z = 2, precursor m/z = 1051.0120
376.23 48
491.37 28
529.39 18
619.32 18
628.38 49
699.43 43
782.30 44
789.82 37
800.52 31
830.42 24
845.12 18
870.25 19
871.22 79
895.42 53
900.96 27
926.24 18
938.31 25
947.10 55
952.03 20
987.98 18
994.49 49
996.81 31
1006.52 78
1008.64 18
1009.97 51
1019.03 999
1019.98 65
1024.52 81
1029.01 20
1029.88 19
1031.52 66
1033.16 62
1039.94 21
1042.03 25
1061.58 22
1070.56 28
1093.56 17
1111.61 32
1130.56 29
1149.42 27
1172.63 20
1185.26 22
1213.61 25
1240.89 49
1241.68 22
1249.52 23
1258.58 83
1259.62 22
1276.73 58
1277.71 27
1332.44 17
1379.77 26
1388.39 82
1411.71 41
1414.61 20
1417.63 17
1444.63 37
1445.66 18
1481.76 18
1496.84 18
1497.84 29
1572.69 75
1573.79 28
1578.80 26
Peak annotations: 1070.56 [y8]; 1414.61 [y11 +TQD]; 1572.69 [y13 +SA]; 1031.52 [b8]; 1130.56 [b9 +V]; 1042.03 [precursor-H2O++]; 1573.79 [y13 isotope]
Candidate sequences:
  [TMT6plex]-GEISATQDVM[Oxidation]MEEIFR	high, 85%
  [TMT6plex]-GEISATQDVMM[Oxidation]EEIFR	very low, 5%
Localization is not certain.
Modifications: a TMT 6/10/11-plex tag on the N-terminus and oxidation on M10
Mass error: +1.1 ppm
Cleavages seen: 4 of 15
Order not fixed by the main ion series: G1-I3, S4-A5, T6-D8, M10-R16

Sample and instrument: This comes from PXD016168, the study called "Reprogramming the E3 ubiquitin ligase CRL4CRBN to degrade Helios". This one is from Homo sapiens. Sample conditions: run type: fraction series; strain: Jurkat; material: cells; health: T-cell acute lymphoblastic leukemia cell line; time: 4 hours; tmt channels: vehicle (DMSO) x3, ALV1 1 µM, ALV2 1 µM; fraction: 7. Proteins were subjected to digestion with trypsin. The measurements used Orbitrap Fusion Lumos as the mass spectrometer and CID for fragmentation. Fragment m/z values are accurate only to about 0.5.